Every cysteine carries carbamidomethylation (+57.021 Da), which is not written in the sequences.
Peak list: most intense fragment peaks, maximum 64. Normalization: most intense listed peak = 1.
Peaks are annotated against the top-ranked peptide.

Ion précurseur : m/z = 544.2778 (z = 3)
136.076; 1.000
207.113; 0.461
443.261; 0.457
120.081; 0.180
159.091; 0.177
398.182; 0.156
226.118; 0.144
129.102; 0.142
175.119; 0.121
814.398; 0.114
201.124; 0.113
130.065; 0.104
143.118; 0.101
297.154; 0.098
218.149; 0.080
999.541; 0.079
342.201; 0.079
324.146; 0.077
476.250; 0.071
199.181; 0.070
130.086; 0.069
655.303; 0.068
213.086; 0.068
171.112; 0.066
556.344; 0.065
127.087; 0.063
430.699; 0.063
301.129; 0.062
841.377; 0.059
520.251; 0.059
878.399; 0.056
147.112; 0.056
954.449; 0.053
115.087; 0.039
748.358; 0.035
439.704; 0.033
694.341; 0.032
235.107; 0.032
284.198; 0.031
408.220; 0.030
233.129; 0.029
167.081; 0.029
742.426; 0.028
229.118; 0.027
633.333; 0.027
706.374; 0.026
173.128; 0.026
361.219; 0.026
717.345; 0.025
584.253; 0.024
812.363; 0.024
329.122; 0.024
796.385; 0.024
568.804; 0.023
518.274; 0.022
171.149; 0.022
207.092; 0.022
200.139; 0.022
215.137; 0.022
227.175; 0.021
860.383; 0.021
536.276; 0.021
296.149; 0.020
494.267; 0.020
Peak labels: 129.102 [y1-H2O], 130.086 [y1-NH3], 136.076 [immonium Y], 147.112 [y1], 159.091 [immonium W], 200.139 [y2-H2O], 201.124 [y2-NH3], 207.113 [a2], 218.149 [y2], 226.118 [int. PQ], 235.107 [b2], 296.149 [int. HW-CO], 297.154 [int. PQA], 301.129 [int. YH], 324.146 [int. HW], 398.182 [int. PYH], 443.261 [y4], 556.344 [y5], 568.804 [y9++], 742.426 [y6], 841.377 [int. PYHWAW], 999.541 [y8]
Leading candidate: AYPYHWAWLPQAK [0.99]
Elemental formula: C82H107N19O17
Calculated monoisotopic mass: 1629.8092 Da
Explained intensity: 63%
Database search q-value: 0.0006

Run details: The material is from Dreissena polymorpha. The peptides come from proteins digested with trypsin. MS used: Q Exactive HF.